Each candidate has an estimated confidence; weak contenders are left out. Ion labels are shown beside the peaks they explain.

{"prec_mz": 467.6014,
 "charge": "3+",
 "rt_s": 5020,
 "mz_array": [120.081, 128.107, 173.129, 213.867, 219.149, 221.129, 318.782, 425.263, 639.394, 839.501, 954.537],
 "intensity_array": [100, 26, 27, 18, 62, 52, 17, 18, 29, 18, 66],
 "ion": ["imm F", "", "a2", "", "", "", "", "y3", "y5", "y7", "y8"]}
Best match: VTFVDTVTLHLR [very likely, 90%]
Formula: C64H105N17O18
Monoisotopic mass: 1399.7823 Da
Precursor error: +0.0 ppm
Bond coverage: 4 of 11

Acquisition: Species: Microbacterium sp. Sample details: strain: Viu2A. Proteolysis was carried out with trypsin. Run on Q Exactive HF.